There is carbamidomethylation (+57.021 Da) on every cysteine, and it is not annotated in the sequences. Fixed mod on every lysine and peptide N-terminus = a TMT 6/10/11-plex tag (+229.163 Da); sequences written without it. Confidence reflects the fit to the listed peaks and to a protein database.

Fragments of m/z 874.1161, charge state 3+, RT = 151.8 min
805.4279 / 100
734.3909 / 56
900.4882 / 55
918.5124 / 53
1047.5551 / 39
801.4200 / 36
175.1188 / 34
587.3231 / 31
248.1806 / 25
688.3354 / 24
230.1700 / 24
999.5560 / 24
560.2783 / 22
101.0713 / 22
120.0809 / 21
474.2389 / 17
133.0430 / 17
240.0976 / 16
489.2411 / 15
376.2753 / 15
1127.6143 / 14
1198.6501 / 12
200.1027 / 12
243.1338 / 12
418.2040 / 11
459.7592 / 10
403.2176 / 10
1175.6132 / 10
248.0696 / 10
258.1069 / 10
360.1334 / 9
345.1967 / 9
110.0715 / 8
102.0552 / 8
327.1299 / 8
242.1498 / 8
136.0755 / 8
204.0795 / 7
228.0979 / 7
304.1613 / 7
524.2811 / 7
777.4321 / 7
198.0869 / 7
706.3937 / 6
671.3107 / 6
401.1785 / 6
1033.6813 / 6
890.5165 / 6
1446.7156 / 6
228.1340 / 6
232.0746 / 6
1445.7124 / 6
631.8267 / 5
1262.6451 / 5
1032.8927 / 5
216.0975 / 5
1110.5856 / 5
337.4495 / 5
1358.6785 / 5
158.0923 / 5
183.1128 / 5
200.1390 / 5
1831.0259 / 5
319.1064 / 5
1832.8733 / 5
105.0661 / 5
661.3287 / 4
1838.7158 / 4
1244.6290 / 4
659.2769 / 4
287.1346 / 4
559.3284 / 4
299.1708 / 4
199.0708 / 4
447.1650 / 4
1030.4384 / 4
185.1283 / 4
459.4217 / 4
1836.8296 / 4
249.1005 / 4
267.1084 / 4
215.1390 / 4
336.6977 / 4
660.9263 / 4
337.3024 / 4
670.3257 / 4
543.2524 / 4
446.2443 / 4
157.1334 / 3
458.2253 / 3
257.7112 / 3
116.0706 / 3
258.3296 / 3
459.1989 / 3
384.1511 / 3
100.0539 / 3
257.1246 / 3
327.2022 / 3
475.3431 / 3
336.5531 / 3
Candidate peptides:
* DELFALEQSCAQVVLQAANER 99%
PTMs: only the fixed ones
Error: +3.8 ppm
Bond coverage: 20 of 20
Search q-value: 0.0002
Protein's organism: Mus musculus
Precursor neutral mass: 2619.326 Da
Residues the ladder does not order: none
Assignments: Imm-Q = 101.0713 | Imm-E = 102.0552 | Imm-F = 120.0809 | Imm-C(cam) = 133.0430 | internal-AL-CO = 157.1334 | y1-NH3 = 158.0923 | y1 = 175.1188 | internal-AL = 185.1283 | internal-QS-H2O = 198.0869 | internal-AQ = 200.1027 | internal-QV-CO = 200.1390 | internal-CA-CO = 204.0795 | internal-EL-CO = 215.1390 | internal-QS = 216.0975 | internal-QV = 228.1340 | tag ion = 230.1700 | internal-CA = 232.0746 | internal-EQ-H2O = 240.0976 | internal-LQ = 242.1498 | internal-EL = 243.1338 | internal-SC = 248.0696 | internal-AAN = 257.1246 | internal-EQ = 258.1069 | y2-NH3 = 287.1346 | internal-AQV = 299.1708 | y2 = 304.1613 | internal-SCA = 319.1064 | internal-QVV = 327.2022 | b1 = 345.1967 | internal-CAQ = 360.1334 | y3-NH3 = 401.1785 | y3 = 418.2040 | a2 = 446.2443 | internal-QSCA = 447.1650 | internal-LEQS = 458.2253 | internal-CAQV = 459.1989 | b2 = 474.2389 | y4 = 489.2411 | y5-NH3 = 543.2524 | a3 = 559.3284 | y5 = 560.2783 | b3 = 587.3231 | y6-H2O = 670.3257 | y6-NH3 = 671.3107 | y6 = 688.3354 | a4 = 706.3937 | b4 = 734.3909 | a5 = 777.4321 | y7 = 801.4200 | b5 = 805.4279 | a6 = 890.5165 | y8 = 900.4882 | b6 = 918.5124 | y9 = 999.5560 | b7 = 1047.5551 | y10-NH3 = 1110.5856 | y10 = 1127.6143 | b8 = 1175.6132 | y11 = 1198.6501 | b9-H2O = 1244.6290 | b9 = 1262.6451 | y12 = 1358.6785 | y13 = 1445.7124 | y13 iso1 = 1446.7156

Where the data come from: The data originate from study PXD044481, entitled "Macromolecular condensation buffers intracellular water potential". The biological material was derived from Mus musculus. The sample: material: primary lung fibroblasts; tmt channels: control, hypoosmotic, hyperosmotic, low temperature, high temperature (duplicates) mixed in one run. Protein digestion was performed with trypsin. Instrument = Q Exactive; fragmentation = HCD.